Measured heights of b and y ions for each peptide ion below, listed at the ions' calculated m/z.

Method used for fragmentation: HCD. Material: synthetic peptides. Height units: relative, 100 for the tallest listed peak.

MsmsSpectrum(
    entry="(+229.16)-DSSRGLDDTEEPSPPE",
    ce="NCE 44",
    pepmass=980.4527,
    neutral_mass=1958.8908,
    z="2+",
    Mz=[148.060, 245.113, 342.166, 345.197, 432.229, 519.261, 538.265, 588.788, 653.310, 675.362, 717.831, 845.468, 960.495, 1075.522],
    int=[2, 100, 41, 11, 4, 3, 15, 1, 4, 2, 2, 1, 5, 5],
    ann=["y1", "y2", "y3", "b1", "b2", "b3", "b8^2", "b9^2", "b10^2", "b4", "b11^2", "b6", "b7", "b8"]
)

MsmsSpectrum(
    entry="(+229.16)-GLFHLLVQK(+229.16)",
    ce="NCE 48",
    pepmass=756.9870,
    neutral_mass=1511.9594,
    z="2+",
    Mz=[287.192, 342.705, 376.276, 400.276, 504.334, 547.344, 603.403, 684.403, 716.487, 797.487, 829.571, 910.571, 966.630],
    int=[73, 14, 38, 93, 28, 100, 22, 78, 19, 29, 7, 16, 4],
    ann=["b1", "b4^2", "y1", "b2", "y2", "b3", "y3", "b4", "y4", "b5", "y5", "b6", "y6"]
)

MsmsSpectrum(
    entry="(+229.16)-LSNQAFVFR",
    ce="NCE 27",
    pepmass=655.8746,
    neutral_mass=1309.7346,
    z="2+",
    Mz=[175.119, 322.187, 343.254, 421.256, 430.286, 544.329, 568.324, 639.361, 743.425, 767.420, 881.463, 890.493, 968.495, 989.562, 1136.630],
    int=[100, 13, 92, 8, 17, 12, 8, 10, 29, 5, 10, 26, 41, 28, 23],
    ann=["y1", "y2", "b1", "y3", "b2", "b3", "y4", "y5", "b5", "y6", "y7", "b6", "y8", "b7", "b8"]
)

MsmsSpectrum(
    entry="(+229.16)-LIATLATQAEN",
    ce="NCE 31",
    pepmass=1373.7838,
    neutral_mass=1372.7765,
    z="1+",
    Mz=[133.061, 333.140, 343.254, 456.338, 461.199, 527.375, 562.247, 628.423, 741.507, 812.544, 913.592, 1041.651, 1112.688, 1241.730],
    int=[1, 2, 49, 66, 2, 63, 3, 96, 88, 100, 42, 26, 23, 16],
    ann=["y1", "y3", "b1", "b2", "y4", "b3", "y5", "b4", "b5", "b6", "b7", "b8", "b9", "b10"]
)

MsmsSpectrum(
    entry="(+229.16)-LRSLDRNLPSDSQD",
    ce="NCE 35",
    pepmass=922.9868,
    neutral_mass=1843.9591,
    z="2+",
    Mz=[343.254, 499.355, 542.825, 599.367, 647.893, 648.247, 691.409, 748.923, 761.331, 792.439, 814.498, 856.468, 970.600, 1031.475, 1346.618],
    int=[4, 4, 8, 4, 2, 13, 3, 100, 2, 6, 30, 11, 3, 18, 3],
    ann=["b1", "b2", "b7^2", "b8^2", "b9^2", "y6", "b10^2", "b11^2", "y7", "b12^2", "b5", "b13^2", "b6", "y9", "y12"]
)

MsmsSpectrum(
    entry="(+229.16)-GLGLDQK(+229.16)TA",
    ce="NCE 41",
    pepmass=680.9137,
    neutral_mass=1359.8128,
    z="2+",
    Mz=[287.192, 400.276, 457.297, 548.361, 570.381, 585.866, 636.390, 676.419, 685.408, 791.446, 813.467, 904.530, 961.552, 1074.636],
    int=[46, 28, 34, 23, 21, 18, 8, 52, 100, 14, 16, 5, 15, 5],
    ann=["b1", "b2", "b3", "y3", "b4", "b7^2", "b8^2", "y4", "b5", "y5", "b6", "y6", "y7", "y8"]
)

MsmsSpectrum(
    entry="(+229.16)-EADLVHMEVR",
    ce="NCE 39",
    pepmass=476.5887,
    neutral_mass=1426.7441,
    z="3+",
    Mz=[175.119, 274.187, 336.168, 359.213, 385.703, 403.230, 430.250, 447.748, 534.270, 535.277, 545.277, 577.789, 658.361, 671.329, 757.429, 770.398],
    int=[17, 34, 31, 7, 1, 12, 7, 5, 39, 10, 100, 1, 35, 24, 13, 3],
    ann=["y1", "y2", "y5^2", "b1", "y6^2", "y3", "b2", "b6^2", "y4", "y9^2", "b3", "b8^2", "b4", "y5", "b5", "y6"]
)

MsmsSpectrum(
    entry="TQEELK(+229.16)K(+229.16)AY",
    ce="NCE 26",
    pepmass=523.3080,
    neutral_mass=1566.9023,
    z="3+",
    Mz=[182.081, 230.114, 253.118, 359.156, 484.321, 540.863, 605.384, 610.376, 658.403, 669.905, 733.935],
    int=[4, 21, 2, 4, 11, 13, 20, 9, 3, 100, 4],
    ann=["y1", "b2", "y2", "b3", "y4^2", "y5^2", "y6^2", "y3", "b7^2", "y7^2", "y8^2"]
)

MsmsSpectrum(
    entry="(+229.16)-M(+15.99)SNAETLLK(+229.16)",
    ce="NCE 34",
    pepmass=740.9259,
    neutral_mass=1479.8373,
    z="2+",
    Mz=[376.276, 377.206, 464.238, 489.360, 578.281, 602.444, 649.318, 703.492, 778.360, 832.534, 879.408, 903.571, 992.492, 1017.614, 1104.646],
    int=[100, 18, 7, 47, 6, 26, 6, 43, 9, 18, 7, 14, 6, 20, 22],
    ann=["y1", "b1", "b2", "y2", "b3", "y3", "b4", "y4", "b5", "y5", "b6", "y6", "b7", "y7", "y8"]
)

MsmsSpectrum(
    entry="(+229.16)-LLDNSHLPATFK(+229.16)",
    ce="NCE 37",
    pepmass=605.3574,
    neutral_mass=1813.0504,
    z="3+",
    Mz=[343.254, 376.276, 396.744, 455.253, 456.338, 511.795, 523.344, 571.365, 624.392, 685.408, 695.429, 772.440, 792.482, 905.566, 909.499, 1022.583],
    int=[4, 19, 7, 29, 4, 4, 17, 18, 27, 22, 18, 84, 100, 5, 17, 4],
    ann=["b1", "y1", "y5^2", "b6^2", "b2", "b7^2", "y2", "b3", "y3", "b4", "y4", "b5", "y5", "y6", "b6", "b7"]
)

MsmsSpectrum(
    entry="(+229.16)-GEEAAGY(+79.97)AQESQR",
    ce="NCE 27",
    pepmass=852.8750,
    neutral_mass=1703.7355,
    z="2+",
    Mz=[175.119, 287.192, 303.178, 390.210, 416.234, 519.252, 545.277, 616.314, 687.351, 718.348, 744.373, 987.402, 1018.399, 1089.436, 1160.473, 1186.498, 1289.516, 1315.541, 1530.631],
    int=[62, 12, 17, 100, 49, 33, 81, 55, 65, 16, 24, 26, 41, 44, 53, 26, 16, 58, 20],
    ann=["y1", "b1", "y2", "y3", "b2", "y4", "b3", "b4", "b5", "y6", "b6", "b7", "y8", "y9", "y10", "b9", "y11", "b10", "b12"]
)

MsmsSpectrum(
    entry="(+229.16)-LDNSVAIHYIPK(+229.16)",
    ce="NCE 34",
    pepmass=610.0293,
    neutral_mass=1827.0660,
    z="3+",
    Mz=[237.168, 343.254, 376.276, 443.771, 458.281, 473.328, 540.306, 572.324, 586.413, 621.838, 659.356, 678.380, 749.476, 758.425, 829.462, 886.535, 942.546],
    int=[1, 2, 13, 10, 3, 100, 46, 1, 21, 23, 8, 5, 16, 8, 28, 4, 27],
    ann=["y2^2", "b1", "y1", "y5^2", "b2", "y2", "b8^2", "b3", "y3", "b9^2", "b4", "b10^2", "y4", "b5", "b6", "y5", "b7"]
)

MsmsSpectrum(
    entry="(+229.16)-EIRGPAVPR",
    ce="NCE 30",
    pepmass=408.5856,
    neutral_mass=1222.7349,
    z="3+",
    Mz=[136.589, 175.119, 270.169, 272.172, 298.679, 314.703, 343.213, 359.213, 371.240, 376.730, 391.740, 427.258, 433.272, 442.277, 472.297, 476.793, 525.319, 539.330, 596.352, 853.509, 952.578],
    int=[1, 25, 24, 31, 5, 48, 13, 54, 19, 3, 2, 36, 100, 39, 21, 61, 11, 36, 57, 4, 2],
    ann=["y2^2", "y1", "y5^2", "y2", "y6^2", "b3^2", "b4^2", "b1", "y3", "y7^2", "b5^2", "b6^2", "y8^2", "y4", "b2", "b7^2", "b8^2", "y5", "y6", "b6", "b7"]
)